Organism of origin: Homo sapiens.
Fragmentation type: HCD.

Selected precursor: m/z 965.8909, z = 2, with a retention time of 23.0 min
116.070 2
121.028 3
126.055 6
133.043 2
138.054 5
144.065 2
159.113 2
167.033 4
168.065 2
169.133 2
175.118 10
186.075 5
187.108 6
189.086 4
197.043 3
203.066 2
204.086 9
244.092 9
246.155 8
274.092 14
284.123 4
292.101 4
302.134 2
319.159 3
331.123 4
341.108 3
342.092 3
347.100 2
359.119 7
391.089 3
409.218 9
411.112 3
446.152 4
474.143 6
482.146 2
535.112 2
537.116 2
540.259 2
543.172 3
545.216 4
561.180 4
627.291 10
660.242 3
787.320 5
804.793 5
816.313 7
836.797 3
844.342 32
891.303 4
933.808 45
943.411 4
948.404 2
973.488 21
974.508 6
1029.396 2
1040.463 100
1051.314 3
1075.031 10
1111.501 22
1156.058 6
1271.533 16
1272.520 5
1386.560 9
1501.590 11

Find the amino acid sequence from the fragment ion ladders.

Given a precursor m/z of 965.8909 and a charge of 2+, the neutral mass equals 1929.767 Da.

With water plus a proton (19.018) as the starting point, the y ladder from the C-terminus reads:
y1 175.118: +156.100 = R
y2 246.155: +71.037 = A
y3 409.218: +163.063 = Y
y4 540.259: +131.041 = M
y5 627.291: +87.032 = S
y6 787.320: +160.029 = C(+57.02)
y7 844.342: +57.022 = G
y8 943.411: +99.069 = V
y9 1040.463: +97.052 = P
y10 1111.501: +71.038 = A
y11 1271.533: +160.032 = C(+57.02)
y12 1386.560: +115.027 = D
y13 1501.590: +115.030 = D
Step from the last y ion to MH+: 429.18 = a stretch of undetermined residues

Starting from a proton (1.007), the b series reads from the N-terminus:
b2 187.108: +186.101 = a gap that may be S + V (this step gives no order)
b3 302.134: +115.026 = D
b5 545.216: +243.082 = a gap that may be D + Q, or E + N, or G + W (this step gives no order)
b6 660.242: +115.026 = D

Joining the ladders at b 302.134 and y 1501.590: 128.06 = Q

That gives <186.101>DQDDC(+57.02)APVGC(+57.02)SMYAR; these steps do not settle the rest.

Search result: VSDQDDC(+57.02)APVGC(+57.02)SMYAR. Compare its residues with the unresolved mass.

VS weighs 186.100, for the gap of 186.101.
Its calculated mass is 1929.766 Da, and the precursor gives 1929.767.

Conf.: 0.99
Interpreted peaks:
y9: 1040.463
y7: 844.342
y10: 1111.501
y11: 1271.533
y13: 1501.590
y5: 627.291
y1: 175.118
int DQ: 244.092
y12: 1386.560
y3: 409.218
y2: 246.155
int DQD: 359.119
b2: 187.108
int DQDD: 474.143
y6: 787.320
int SDQ: 331.123
int SDQD: 446.152
y8: 943.411
b5: 545.216
b3-H2O: 284.123
b6: 660.242
int DDC(+57.02): 391.089
int SD: 203.066
y4: 540.259
a2: 159.113
b3: 302.134
int DC(+57.02)A: 347.100
immonium C(cam): 133.043